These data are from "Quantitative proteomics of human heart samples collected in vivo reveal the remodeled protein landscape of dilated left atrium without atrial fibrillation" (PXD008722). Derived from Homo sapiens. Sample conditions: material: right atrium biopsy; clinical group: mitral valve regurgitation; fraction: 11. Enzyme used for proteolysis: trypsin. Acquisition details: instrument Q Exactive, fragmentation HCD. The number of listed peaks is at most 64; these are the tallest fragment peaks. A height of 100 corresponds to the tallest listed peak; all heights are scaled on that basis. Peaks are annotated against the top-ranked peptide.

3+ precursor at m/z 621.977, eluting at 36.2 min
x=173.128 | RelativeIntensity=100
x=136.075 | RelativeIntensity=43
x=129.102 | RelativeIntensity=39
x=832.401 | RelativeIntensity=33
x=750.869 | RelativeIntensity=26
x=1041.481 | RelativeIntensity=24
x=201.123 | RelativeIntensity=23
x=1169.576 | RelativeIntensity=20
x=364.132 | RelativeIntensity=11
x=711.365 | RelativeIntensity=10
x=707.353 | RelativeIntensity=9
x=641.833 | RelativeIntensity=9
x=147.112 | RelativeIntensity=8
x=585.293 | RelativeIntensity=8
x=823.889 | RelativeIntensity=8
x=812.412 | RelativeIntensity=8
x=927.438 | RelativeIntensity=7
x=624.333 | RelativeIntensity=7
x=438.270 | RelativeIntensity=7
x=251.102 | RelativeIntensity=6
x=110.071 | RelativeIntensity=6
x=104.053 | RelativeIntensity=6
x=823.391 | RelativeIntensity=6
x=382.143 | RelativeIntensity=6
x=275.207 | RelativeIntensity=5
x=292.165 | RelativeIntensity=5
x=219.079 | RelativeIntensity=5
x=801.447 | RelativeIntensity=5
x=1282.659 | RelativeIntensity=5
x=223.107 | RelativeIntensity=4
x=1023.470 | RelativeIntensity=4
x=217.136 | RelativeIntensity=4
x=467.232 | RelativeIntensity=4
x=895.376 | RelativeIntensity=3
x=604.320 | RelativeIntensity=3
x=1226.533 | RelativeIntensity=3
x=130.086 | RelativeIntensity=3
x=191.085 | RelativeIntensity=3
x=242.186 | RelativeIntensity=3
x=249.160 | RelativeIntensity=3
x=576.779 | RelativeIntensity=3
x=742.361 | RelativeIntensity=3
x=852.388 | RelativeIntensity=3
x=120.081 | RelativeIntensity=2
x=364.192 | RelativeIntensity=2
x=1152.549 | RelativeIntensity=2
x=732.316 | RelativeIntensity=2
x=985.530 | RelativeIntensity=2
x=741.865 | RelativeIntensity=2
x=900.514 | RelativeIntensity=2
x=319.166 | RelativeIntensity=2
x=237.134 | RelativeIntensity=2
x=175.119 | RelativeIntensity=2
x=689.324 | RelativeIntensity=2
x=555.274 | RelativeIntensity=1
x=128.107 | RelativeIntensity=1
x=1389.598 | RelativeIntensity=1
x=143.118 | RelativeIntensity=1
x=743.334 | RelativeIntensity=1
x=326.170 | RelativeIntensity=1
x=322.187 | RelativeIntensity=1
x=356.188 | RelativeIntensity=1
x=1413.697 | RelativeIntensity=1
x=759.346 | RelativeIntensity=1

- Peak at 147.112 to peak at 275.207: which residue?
  The two peaks differ by 128.095; this matches lysine (K), residue mass 128.095.

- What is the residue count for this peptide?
  A total of 16 residues.

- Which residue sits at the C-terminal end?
  Lysine, i.e. K.

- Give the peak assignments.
  y1 +K: 147.112
y2 +K: 275.207
y3 +Y: 438.270
y5 +GE: 624.333
y6 +S: 711.365
y6++: 356.188
y7 +T: 812.412
y8 +D: 927.438
y9 +N: 1041.481
y10 +K: 1169.576
y10++: 585.293
y11 +I: 1282.659
y11++: 641.833
y12 +M: 1413.697
y12++: 707.353
y13++ +S: 750.869
y14++ +Y: 832.401
y14+++: 555.274
b2 +SL: 201.123
y1-H2O: 129.102
y1-NH3: 130.086
y9-H2O: 1023.470
y10-NH3: 1152.549
y10-NH3++: 576.779
y13-H2O++: 741.865
y13-NH3++: 742.361
y14-H2O++: 823.391
y14-NH3++: 823.889
a2: 173.128
SM-CO internal: 191.085
SM internal: 219.079
YS-CO internal: 223.107
IK internal: 242.186
YS internal: 251.102
YK internal: 292.165
YSM-H2O internal: 364.132
YSM internal: 382.143
immonium M: 104.053
immonium Y: 136.075

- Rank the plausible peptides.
  SLYSMIKNDTSGEYKK
Match probability: 99%